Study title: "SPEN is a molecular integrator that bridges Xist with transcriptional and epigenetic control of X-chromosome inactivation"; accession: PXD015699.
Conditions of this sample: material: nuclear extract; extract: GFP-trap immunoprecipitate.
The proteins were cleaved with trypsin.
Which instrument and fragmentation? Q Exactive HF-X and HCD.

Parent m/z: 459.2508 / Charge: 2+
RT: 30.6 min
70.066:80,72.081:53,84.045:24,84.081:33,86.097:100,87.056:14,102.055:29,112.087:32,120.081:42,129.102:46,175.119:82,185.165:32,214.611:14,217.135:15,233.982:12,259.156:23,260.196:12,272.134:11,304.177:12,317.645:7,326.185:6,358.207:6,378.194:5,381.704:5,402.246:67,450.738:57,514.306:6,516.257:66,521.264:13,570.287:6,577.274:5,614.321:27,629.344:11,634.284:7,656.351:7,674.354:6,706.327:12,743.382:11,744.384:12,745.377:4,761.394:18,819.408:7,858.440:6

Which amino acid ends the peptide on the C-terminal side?
The residue is arginine (R).

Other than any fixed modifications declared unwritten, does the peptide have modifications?
No.

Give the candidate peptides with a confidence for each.
RFPDLNR
Posterior probability: 0.99
Next best: none found

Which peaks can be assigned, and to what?
70.066: Imm-P; 86.097: Imm-L/I; 87.056: Imm-N; 112.087: Imm-R-17; 120.081: Imm-F; 175.119: y1; 272.134: y2-17; 304.177: b2; 402.246: y3; 450.738: parent-17^2+; 516.257: b4; 614.321: y5; 629.344: b5; 743.382: b6; 761.394: y6

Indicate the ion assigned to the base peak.
Peak at m/z 86.097, assigned Imm-L/I: the immonium ion of leucine or isoleucine.

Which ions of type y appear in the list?
y1, y3, y5 and y6.

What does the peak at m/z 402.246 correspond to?
At m/z 402.246 the ion is y3, which denotes the last 3 residues (LNR), charge 1+.